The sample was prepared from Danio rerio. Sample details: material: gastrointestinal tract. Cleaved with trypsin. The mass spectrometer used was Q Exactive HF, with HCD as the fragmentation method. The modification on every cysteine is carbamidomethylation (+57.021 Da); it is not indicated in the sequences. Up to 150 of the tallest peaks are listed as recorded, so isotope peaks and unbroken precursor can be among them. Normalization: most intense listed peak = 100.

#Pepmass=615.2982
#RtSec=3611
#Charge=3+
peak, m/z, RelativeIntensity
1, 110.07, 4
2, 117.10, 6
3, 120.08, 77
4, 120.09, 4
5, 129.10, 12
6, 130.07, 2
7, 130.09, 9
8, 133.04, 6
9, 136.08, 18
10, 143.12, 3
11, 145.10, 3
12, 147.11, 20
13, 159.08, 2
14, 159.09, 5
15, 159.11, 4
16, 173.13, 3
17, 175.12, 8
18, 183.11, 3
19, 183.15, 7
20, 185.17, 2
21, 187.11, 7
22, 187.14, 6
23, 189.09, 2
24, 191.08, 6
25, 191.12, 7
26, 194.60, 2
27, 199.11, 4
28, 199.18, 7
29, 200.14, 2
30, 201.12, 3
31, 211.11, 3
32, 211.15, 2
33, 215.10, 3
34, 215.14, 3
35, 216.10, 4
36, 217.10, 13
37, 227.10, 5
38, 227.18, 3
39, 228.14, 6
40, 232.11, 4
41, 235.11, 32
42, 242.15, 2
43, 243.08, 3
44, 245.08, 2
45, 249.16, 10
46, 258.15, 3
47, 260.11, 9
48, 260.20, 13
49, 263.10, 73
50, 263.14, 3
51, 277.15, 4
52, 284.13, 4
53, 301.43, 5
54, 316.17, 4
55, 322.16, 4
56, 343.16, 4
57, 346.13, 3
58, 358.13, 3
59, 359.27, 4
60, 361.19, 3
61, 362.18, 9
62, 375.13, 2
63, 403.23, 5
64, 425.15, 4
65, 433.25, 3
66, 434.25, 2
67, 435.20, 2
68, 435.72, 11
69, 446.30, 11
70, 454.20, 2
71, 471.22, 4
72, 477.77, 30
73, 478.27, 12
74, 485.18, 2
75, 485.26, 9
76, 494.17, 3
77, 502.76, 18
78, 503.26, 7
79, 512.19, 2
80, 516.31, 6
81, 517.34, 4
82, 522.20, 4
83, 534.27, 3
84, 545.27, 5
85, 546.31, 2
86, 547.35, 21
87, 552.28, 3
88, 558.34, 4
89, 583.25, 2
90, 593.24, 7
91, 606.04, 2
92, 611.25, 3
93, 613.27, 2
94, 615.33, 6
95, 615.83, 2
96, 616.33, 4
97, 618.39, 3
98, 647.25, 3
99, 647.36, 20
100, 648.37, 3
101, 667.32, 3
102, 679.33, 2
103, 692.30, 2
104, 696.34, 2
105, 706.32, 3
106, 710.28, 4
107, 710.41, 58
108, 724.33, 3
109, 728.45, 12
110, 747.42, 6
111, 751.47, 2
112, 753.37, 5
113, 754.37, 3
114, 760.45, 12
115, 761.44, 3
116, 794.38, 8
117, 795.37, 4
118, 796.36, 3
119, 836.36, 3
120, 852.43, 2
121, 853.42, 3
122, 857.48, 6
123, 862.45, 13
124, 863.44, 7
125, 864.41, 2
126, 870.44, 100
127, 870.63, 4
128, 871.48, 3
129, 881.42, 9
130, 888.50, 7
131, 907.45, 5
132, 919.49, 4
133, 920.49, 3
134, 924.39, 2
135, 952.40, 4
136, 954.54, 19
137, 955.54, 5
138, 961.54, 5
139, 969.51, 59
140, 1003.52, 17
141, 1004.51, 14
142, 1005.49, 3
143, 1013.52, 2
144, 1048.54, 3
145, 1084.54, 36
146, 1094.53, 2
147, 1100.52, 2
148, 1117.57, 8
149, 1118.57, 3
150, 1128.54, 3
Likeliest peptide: TDESYSLSVDETSAVLK (very likely)
PTMs: none | Chemical formula: C78H126N18O33 | Calculated mass: 1842.8735 Da | Error: -0.4 ppm | Explained intensity: 10% | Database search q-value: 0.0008 | Organism: Danio rerio | Observed mass: 1842.873 Da
What each peak is: y1-H2O (129.10), y1-NH3 (130.09), immonium Y (136.08), y1 (147.11), a2 (189.09), y2 (260.20), b3 (346.13), y3 (359.27), y5 (517.34), y6 (618.39), y7 (747.42), y8 (862.45), y9 (961.54), y10 (1048.54)